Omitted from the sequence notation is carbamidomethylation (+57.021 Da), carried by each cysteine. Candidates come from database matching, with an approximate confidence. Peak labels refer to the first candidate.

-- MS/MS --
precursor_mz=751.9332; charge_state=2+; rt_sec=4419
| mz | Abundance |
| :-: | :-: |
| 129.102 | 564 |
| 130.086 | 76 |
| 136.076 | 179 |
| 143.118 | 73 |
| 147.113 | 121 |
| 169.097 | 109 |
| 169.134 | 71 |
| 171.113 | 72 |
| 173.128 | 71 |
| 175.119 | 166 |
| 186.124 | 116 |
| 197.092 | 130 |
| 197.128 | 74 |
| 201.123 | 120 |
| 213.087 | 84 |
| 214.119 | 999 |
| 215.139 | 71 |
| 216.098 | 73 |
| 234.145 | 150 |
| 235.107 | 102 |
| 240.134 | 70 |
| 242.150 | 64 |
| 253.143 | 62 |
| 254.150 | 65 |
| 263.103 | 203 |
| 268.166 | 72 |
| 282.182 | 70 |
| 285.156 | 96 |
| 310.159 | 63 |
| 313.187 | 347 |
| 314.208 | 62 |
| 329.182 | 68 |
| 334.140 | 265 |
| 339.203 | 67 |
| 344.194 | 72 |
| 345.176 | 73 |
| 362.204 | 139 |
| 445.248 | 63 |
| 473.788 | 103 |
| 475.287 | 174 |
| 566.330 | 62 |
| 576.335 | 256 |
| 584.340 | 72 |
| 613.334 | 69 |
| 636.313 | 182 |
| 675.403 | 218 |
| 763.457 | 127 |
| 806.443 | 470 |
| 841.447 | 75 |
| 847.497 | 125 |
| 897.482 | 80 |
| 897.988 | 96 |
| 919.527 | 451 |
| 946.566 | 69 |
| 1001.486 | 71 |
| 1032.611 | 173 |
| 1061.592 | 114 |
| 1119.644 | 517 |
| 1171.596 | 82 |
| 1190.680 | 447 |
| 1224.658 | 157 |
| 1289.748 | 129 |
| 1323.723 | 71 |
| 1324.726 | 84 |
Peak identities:
214.119	b2
129.102	y1-H2O
1119.644	y10
806.443	y7
919.527	y8
1190.680	y11
313.187	b3
576.335	y5
675.403	y6
475.287	y4
1032.611	y9
234.145	y2
362.204	y3
197.092	b2-NH3
1289.748	y12
147.113	y1
201.123	int(SL)
186.124	a2
285.156	int(NVA)
130.086	y1-NH3
197.128	int(TL-H2O)
345.176	y3-NH3
143.118	int(VA-CO)
216.098	int(QS)
171.113	int(VA)
344.194	y3-H2O
584.340	b6
215.139	int(TL)
173.128	int(SL-CO)
329.182	int(LQS)
242.150	int(LQ)
445.248	int(SLIM)
314.208	int(SLI)
566.330	b6-H2O
Match: VNVASLIMVTLQSK - almost certain
PTMs: none
Theoretical neutral mass: 1501.8538 Da
Share of listed intensity explained: 68%
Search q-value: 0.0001

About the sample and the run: The sample originates from Drosophila melanogaster. Sample conditions: material: ovary; genotype: transgenic Zucchini-TurboID; treatment: bait: Zucchini-TurboID; extract: streptavidin-enriched biotinylated peptides. Digestion: trypsin. Mass spectrometer Orbitrap Eclipse, fragmentation HCD.